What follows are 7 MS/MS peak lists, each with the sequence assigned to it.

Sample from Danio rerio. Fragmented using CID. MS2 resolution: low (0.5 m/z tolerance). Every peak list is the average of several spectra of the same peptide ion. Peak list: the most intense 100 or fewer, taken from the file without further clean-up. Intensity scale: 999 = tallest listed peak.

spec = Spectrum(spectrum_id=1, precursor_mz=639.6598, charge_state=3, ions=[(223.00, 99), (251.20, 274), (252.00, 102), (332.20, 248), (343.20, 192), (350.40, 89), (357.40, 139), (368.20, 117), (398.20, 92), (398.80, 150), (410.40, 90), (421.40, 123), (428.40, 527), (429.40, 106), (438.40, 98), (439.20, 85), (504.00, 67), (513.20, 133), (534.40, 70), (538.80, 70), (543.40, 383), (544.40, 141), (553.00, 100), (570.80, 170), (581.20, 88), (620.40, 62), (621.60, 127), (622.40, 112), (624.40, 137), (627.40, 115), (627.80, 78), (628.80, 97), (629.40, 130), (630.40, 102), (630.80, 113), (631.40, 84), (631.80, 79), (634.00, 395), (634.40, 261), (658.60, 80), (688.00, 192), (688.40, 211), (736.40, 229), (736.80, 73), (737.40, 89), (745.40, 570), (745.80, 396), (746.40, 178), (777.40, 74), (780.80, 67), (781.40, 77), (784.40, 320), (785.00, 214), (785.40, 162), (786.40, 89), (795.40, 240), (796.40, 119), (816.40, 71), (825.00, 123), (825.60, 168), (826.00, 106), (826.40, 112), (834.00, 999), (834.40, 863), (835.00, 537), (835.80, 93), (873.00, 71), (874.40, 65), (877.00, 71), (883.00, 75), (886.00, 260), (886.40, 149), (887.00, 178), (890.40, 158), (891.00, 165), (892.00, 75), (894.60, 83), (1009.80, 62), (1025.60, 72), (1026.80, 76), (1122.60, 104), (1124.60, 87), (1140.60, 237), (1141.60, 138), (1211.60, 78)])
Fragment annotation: [(357.40, "y3 +PLK"), (428.40, "y4 +A"), (543.40, "y5 +D"), (795.40, "y7 +HD"), (894.60, "y8 +V"), (1025.60, "y9 +M"), (1140.60, "y10 +D"), (570.80, "y10 2+"), (784.40, "y14 2+"), (834.00, "y15 2+ +V"), (251.20, "b2 +HL"), (350.40, "b3 +V"), (421.40, "b4 +A"), (1122.60, "b10"), (688.00, "b12 2+ +HD"), (745.40, "b13 2+ +D"), (780.80, "b14 2+ +A"), (886.00, "b16 2+ +PL"), (736.40, "b13-H2O 2+"), (877.00, "b16-H2O 2+"), (634.00, "parent-H2O 3+"), (429.40, "y4 13C"), (544.40, "y5 13C"), (796.40, "y7 13C"), (1141.60, "y10 13C")]
ID: HLVANNKDMVHDDAPLK
How sure: 99%
Elemental formula: C82H133N25O26S; Intensity explained: 42%

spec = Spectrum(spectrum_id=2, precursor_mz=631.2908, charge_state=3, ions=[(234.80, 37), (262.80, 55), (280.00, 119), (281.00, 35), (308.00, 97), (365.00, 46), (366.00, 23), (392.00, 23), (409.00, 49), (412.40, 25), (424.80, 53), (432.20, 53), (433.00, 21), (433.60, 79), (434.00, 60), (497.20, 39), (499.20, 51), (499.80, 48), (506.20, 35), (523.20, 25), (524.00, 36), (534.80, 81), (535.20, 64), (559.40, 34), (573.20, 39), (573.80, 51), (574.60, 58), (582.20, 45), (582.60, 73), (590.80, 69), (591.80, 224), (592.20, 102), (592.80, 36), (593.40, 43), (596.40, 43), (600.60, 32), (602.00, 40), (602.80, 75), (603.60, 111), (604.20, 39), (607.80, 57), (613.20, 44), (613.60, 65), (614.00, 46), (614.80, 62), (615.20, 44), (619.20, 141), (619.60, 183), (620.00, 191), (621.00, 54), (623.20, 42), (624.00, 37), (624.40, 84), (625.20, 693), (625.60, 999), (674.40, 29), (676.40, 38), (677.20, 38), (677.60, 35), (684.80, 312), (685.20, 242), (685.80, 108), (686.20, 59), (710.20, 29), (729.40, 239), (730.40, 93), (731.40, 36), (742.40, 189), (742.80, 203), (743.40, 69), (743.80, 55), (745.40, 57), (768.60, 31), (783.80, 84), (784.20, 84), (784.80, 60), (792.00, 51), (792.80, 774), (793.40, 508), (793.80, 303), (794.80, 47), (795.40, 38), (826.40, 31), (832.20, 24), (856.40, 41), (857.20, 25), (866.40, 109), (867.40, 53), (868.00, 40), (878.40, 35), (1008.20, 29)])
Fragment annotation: [(432.20, "y4"), (729.40, "y7 +PTV"), (534.80, "y10 2+ +AMH"), (591.80, "y11 2+ +N"), (684.80, "y12 2+ +W"), (742.80, "y13 2+ +D"), (792.80, "y14 2+ +T"), (308.00, "b2 +C[Carbamidomethyl]F"), (409.00, "b3 +T"), (710.20, "b5 +DW"), (783.80, "y14-H2O 2+"), (280.00, "a2"), (866.40, "y8 or y15 2+"), (625.60, "parent-H2O 3+"), (730.40, "y7 13C")]
ID: C[Carbamidomethyl]FTDWNAMHPTVGSIR
How sure: 99%
Elemental formula: C82H122N24O24S2; Intensity explained: 38%

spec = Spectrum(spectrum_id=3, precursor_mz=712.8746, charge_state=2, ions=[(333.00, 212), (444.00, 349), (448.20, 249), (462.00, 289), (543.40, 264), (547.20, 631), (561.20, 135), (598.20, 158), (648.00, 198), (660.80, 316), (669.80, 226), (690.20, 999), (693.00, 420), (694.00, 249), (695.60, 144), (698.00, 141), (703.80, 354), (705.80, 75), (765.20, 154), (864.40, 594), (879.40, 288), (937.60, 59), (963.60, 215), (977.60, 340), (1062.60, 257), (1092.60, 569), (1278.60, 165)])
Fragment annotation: [(333.00, "y3 +GEK"), (448.20, "y4 +D"), (547.20, "y5 +V"), (864.40, "y8 +FGL"), (963.60, "y9 +V"), (1062.60, "y10 +V"), (462.00, "b5"), (561.20, "b6 +V"), (765.20, "b8 +FG"), (977.60, "b10 +LV"), (1092.60, "b11 +D"), (1278.60, "b13 +GE"), (444.00, "b5-H2O"), (543.40, "b6-H2O"), (690.20, "b7-H2O"), (703.80, "parent-H2O 2+")]
ID: GSAFVVFGLVDGEK
How sure: 99%
Elemental formula: C66H101N15O20; Intensity explained: 72%

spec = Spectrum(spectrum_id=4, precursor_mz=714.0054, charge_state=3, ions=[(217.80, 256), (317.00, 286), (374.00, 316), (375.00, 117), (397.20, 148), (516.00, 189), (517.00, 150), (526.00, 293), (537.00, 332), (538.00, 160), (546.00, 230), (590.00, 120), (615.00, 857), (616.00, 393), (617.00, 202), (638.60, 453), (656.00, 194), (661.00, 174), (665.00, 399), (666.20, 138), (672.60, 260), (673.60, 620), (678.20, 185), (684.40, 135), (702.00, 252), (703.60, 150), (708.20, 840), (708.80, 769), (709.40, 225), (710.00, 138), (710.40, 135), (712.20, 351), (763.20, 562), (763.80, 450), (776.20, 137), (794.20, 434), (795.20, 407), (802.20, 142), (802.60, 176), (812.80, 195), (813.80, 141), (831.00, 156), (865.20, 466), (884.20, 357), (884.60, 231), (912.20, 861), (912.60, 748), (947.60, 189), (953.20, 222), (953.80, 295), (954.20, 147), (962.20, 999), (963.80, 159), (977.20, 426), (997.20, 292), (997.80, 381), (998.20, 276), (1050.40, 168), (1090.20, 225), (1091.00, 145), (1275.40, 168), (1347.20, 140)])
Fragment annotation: [(217.80, "y2 +AK"), (317.00, "y3 +V"), (374.00, "y4 +G"), (537.00, "y5 +Y"), (665.00, "y6 +Q"), (794.20, "y7 +E"), (865.20, "y8 +A"), (1050.40, "y10 +NA"), (526.00, "y10 2+"), (656.00, "y12 2+ +FL"), (763.20, "y14 2+ +SQ"), (812.80, "y15 2+ +V"), (516.00, "b4"), (615.00, "b5 +V"), (702.00, "b6 +S"), (977.20, "b8 +QF"), (1090.20, "b9 +L"), (546.00, "b9 2+"), (1275.40, "b11 +NA"), (638.60, "b11 2+"), (673.60, "b12 2+ +A"), (802.60, "b14 2+ +EQ"), (884.20, "b15 2+ +Y"), (912.20, "b16 2+ +G"), (962.20, "b17 2+ +V"), (997.80, "b18 2+ +A"), (776.20, "y7-H2O"), (538.00, "y5 13C"), (616.00, "b5 13C"), (1091.00, "b9 13C")]
ID: Q[Gln->pyro-Glu]M[Oxidation]EQVSQFLNAAEQYGVAK
How sure: 99%
Elemental formula: C93H142N24O32S; Intensity explained: 57%

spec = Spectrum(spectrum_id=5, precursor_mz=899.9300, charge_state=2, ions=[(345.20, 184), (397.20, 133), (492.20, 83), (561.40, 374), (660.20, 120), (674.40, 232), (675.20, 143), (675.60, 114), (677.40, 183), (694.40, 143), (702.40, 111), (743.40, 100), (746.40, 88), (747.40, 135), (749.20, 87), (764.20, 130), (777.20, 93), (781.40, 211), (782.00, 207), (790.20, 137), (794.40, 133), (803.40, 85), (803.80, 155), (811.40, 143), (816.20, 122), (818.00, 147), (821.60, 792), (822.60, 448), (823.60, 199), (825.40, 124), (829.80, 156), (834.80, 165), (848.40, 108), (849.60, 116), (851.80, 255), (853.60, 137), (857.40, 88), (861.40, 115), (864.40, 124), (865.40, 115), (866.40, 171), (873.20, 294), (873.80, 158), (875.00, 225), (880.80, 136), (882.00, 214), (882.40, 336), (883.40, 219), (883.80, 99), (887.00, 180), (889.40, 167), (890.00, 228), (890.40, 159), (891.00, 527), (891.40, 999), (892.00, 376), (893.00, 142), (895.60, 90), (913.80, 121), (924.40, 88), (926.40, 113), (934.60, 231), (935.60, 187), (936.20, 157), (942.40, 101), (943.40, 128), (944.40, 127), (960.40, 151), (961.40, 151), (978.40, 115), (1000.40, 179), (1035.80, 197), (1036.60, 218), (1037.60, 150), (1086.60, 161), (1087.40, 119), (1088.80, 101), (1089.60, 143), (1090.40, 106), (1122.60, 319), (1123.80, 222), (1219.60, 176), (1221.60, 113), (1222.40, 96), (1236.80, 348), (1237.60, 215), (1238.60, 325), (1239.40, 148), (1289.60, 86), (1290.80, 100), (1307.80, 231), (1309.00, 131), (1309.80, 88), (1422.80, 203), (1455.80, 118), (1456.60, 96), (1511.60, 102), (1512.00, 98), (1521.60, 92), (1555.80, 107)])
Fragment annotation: [(345.20, "y3 +TPK"), (561.40, "y5 +TD"), (674.40, "y6 +L"), (821.60, "y7 +F"), (934.60, "y8 +I"), (1035.80, "y9 +T"), (1122.60, "y10 +S"), (1236.80, "y11 +N"), (1307.80, "y12 +A"), (1422.80, "y13 +D"), (492.20, "b5"), (677.40, "b7 +AN"), (978.40, "b10 +STI"), (1238.60, "b12 +FL"), (1555.80, "b15 +TDT"), (660.20, "b7-NH3"), (747.40, "b8-NH3"), (848.40, "b9-NH3"), (960.40, "b10-H2O"), (961.40, "b10-NH3"), (1221.60, "b12-NH3"), (891.40, "parent-H2O 2+"), (822.60, "y7 13C"), (1222.40, "b12-NH3 13C"), (1239.40, "b12 13C"), (1309.00, "y12 13C")]
ID: MSASDANSTIFLTDTPK
How sure: 99%
Elemental formula: C76H123N19O29S; Intensity explained: 36%; From protein: Tryptophan--tRNA ligase, cytoplasmic (wars, Q6PBS3)

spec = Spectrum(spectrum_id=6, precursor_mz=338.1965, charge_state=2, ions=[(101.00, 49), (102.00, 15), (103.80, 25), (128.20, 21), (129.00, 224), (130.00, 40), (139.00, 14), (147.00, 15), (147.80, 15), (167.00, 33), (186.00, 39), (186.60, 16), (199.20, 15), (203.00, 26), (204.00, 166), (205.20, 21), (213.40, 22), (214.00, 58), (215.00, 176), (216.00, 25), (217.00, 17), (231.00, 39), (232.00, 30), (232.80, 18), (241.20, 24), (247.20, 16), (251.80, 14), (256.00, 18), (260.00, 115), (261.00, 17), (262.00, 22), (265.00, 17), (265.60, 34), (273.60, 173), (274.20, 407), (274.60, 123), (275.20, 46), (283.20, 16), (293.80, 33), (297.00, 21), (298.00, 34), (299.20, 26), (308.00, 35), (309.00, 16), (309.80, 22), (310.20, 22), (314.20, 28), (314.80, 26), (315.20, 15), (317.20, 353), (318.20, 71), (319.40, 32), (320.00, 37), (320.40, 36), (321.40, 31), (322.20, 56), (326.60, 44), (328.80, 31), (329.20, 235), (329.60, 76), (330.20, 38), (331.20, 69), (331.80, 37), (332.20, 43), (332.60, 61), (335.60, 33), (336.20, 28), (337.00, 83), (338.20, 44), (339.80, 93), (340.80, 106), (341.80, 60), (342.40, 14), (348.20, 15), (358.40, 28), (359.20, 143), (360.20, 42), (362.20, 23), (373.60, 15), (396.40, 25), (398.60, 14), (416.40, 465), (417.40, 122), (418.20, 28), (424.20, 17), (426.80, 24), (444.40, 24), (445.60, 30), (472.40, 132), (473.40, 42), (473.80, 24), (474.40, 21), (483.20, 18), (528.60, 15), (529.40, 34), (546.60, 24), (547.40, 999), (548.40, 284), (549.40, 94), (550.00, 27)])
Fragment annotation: [(204.00, "y2 +GK"), (317.20, "y3 +L"), (416.40, "y4 +V"), (547.40, "y5 +M"), (274.20, "y5 2+"), (129.00, "b2 +GA"), (260.00, "b3 +M"), (359.20, "b4 +V"), (472.40, "b5 +L"), (329.20, "parent-H2O 2+"), (360.20, "b4 13C"), (417.40, "y4 13C"), (473.40, "b5 13C"), (548.40, "y5 13C")]
ID: GAMVLGK
How sure: 99%
Elemental formula: C29H54N8O8S; Intensity explained: 54%

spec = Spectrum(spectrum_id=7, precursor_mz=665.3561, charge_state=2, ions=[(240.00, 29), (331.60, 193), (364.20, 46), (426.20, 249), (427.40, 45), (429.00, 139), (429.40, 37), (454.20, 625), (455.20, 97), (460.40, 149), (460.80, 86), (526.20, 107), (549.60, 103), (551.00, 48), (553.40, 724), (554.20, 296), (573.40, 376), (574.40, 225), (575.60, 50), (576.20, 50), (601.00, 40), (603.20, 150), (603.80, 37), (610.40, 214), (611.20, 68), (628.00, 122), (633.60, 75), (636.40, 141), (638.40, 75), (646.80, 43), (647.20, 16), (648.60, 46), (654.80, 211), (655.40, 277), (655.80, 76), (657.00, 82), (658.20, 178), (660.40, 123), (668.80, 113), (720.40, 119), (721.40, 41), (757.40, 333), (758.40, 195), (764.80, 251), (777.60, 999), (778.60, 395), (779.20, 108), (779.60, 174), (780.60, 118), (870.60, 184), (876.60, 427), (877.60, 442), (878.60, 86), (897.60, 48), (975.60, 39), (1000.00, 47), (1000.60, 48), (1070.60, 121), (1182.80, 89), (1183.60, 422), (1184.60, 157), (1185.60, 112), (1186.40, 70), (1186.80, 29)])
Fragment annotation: [(460.40, "y4"), (573.40, "y5 +L"), (720.40, "y6 +F"), (777.60, "y7 +G"), (876.60, "y8 +V"), (975.60, "y9 +V"), (454.20, "b4"), (553.40, "b5 +V"), (610.40, "b6 +G"), (757.40, "b7 +F"), (870.60, "b8 +L"), (1070.60, "b10 +EA"), (1183.60, "b11 +L"), (601.00, "y11-H2O 2+"), (426.20, "a4"), (455.20, "b4 13C"), (721.40, "y6 13C"), (758.40, "b7 13C"), (778.60, "y7 13C"), (1184.60, "b11 13C")]
ID: Q[Gln->pyro-Glu]QDVVGFLEALK
How sure: 99%
Elemental formula: C61H96N14O19; Intensity explained: 55%